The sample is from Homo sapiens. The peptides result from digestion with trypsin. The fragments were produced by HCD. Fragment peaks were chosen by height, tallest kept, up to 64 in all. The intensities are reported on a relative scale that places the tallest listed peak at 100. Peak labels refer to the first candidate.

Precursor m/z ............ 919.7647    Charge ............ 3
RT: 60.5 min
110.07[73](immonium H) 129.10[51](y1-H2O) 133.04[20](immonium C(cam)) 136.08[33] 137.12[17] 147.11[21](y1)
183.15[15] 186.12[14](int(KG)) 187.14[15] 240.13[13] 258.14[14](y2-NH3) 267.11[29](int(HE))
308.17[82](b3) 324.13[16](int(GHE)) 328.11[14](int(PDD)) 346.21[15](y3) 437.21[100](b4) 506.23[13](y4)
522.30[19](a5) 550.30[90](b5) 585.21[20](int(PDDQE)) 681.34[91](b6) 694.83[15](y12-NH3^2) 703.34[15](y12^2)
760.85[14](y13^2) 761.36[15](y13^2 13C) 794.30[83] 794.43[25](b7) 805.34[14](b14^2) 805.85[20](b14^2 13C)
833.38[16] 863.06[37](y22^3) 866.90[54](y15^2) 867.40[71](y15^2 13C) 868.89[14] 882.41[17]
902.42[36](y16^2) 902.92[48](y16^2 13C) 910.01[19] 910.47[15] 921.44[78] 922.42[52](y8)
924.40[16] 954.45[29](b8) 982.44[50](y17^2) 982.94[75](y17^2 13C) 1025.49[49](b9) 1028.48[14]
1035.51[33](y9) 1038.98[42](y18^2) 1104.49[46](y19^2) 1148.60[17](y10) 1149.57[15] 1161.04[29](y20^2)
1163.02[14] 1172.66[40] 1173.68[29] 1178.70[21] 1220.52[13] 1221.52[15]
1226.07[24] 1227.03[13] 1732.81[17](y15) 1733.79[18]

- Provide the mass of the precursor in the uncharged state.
  2756.272 Da. Working: subtract the proton mass 1.00728 from the m/z, then multiply by 3.

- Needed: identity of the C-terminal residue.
  Lysine (K).

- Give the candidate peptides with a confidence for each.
  LGHELMLC[Carbamidomethyl]APDDQELLKGC[Carbamidomethyl]AC[Carbamidomethyl]AQK
Posterior probability: 99%